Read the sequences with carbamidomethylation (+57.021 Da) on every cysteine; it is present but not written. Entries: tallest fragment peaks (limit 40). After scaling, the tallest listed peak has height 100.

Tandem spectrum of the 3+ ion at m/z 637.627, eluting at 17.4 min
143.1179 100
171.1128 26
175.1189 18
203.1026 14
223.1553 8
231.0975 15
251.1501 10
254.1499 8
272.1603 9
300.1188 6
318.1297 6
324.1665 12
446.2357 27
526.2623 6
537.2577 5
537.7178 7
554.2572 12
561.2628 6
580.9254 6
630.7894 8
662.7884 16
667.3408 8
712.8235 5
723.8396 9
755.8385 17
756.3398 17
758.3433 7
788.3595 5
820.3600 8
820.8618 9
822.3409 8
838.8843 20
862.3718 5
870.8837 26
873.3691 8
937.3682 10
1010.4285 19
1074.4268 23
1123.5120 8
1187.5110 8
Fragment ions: {"a2": 143.1179, "b2": 171.1128, "y1": 175.1189, "internal TE-CO": 203.1026, "internal HI-CO": 223.1553, "internal TE": 231.0975, "internal HI": 251.1501, "b3-H2O": 254.1499, "b3": 272.1603, "internal TES-H2O": 300.1188, "internal TES": 318.1297, "internal SVH": 324.1665, "y4": 446.2357, "y9²⁺": 537.7178, "y5": 561.2628, "y15³⁺": 580.9254, "y11-CH4SO²⁺": 630.7894, "y11²⁺": 662.7884, "y13-CH4SO²⁺": 723.8396, "y13²⁺": 755.8385, "y13²⁺+i": 756.3398, "y7-CH4SO": 758.3433, "y14-CH4SO²⁺": 788.3595, "y14²⁺": 820.3600, "y14²⁺+i": 820.8618, "y7": 822.3409, "y15-CH4SO²⁺": 838.8843, "y15-NH3²⁺": 862.3718, "y15²⁺": 870.8837, "y8-CH4SO": 873.3691, "y8": 937.3682, "y9-CH4SO": 1010.4285, "y9": 1074.4268, "y10-CH4SO": 1123.5120, "y10": 1187.5110}
Putative peptide: GITESVHIHDNM[Oxidation]DGVDR - near certain
Formula: C77H123N25O30S; Cleavages seen: 11 of 16; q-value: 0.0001; Protein match: Phosphopentomutase (deoB, A3DD83); Organism: Acetivibrio thermocellus; Precursor neutral mass: 1909.859 Da; Stretches of unproven order: G1-I2, S5-V6, N11-M12, G14-D16

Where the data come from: Experimental condition: organism: SEM1b microbial consortium (Ruminiclostridium thermocellum, Coprothermobacter proteolyticus, Methanothermobacter thermautotrophicus and others); material: cells from culture; medium: spruce cellulose medium; time: 23 h. The proteins were cleaved with trypsin. Acquisition details: instrument Q Exactive, fragmentation HCD.